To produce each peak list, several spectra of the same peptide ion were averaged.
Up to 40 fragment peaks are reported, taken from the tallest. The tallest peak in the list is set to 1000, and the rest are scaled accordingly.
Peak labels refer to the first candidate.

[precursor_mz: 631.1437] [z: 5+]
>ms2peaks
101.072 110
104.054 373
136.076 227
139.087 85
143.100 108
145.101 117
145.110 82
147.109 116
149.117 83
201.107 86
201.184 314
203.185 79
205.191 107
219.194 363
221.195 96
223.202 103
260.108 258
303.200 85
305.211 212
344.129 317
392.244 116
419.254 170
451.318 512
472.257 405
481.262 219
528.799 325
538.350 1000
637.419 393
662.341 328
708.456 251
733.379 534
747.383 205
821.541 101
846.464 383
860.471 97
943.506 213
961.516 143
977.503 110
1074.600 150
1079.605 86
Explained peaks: {"451.318": "y1", "538.350": "y2", "637.419": "y3", "1079.605": "y7", "419.254": "b1", "662.341": "b4", "733.379": "b5", "846.464": "b6", "977.503": "b7", "260.108": "int(MQ)", "344.129": "int(PMD)", "472.257": "int(IMQV)", "101.072": "imm. Q", "104.054": "imm. M", "136.076": "imm. Y", "305.211": "whole tag"}
Top hit: [iTRAQ8plex]-NAGDAIMQVYDGTK[iTRAQ8plex]PMDVVSK[iTRAQ8plex]
Chance of being right: 90%
PTMs: an iTRAQ 8-plex tag on the N-terminus, an iTRAQ 8-plex tag on K14 and an iTRAQ 8-plex tag on K21
Molecular formula: C116[13C]21H227N34[15N]3O42S2
Calculated monoisotopic mass: 3150.6821 Da
Share of listed intensity explained: 60%
Backbone bonds with an ion: 9 of 20
Protein match: 3'(2'),5'-bisphosphate nucleotidase CysQ (cysQ, P22255)
Residues: 11-31
Species: Escherichia coli

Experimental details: Sample from Escherichia coli. Fragmentation by HCD.